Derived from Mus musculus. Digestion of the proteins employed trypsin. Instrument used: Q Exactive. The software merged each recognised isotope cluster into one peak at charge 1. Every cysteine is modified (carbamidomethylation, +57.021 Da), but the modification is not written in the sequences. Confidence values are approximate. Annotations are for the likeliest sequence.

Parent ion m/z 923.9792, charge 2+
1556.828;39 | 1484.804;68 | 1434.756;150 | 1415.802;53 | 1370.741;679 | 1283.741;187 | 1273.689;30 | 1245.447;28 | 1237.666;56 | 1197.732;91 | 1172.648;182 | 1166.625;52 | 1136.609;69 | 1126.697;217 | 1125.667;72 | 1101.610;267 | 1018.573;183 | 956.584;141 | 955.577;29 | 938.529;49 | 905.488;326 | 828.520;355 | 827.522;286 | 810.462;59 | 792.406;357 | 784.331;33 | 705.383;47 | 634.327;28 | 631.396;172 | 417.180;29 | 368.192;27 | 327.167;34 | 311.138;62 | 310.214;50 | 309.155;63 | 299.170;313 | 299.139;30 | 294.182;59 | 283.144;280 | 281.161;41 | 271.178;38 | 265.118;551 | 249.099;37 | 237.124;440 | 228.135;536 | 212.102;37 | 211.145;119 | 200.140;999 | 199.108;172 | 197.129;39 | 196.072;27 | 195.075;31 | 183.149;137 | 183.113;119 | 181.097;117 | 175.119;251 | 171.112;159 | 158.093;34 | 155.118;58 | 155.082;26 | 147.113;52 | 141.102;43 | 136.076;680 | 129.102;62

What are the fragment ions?
a(2) 200.14
y(13)-CH4SO 1370.74
b(2) 228.14
y(7) 792.41
y(8) 905.49
b(3) 299.17
y(10)-CH4SO 1101.61
y(1) 175.12
y(9) 1018.57
y(11)-CH4SO 1172.65
y(13) 1434.76
b(3)-H2O 281.16
a(3) 271.18
y(1)-NH3 158.09
y(12)-CH4SO 1273.69
internal-PTAM[Oxidation] 417.18
y(5) 634.33

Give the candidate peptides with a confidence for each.
NIANPTAM[Oxidation]LLSATNMLR (confidence 0.99)

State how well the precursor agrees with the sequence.
Taking 923.9793 as the calculated m/z, the error equals -0.1 ppm.

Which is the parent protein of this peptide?
Isocitrate dehydrogenase [NAD] subunit, mitochondrial (Idh3b, Q91VA7), residues 317 to 333.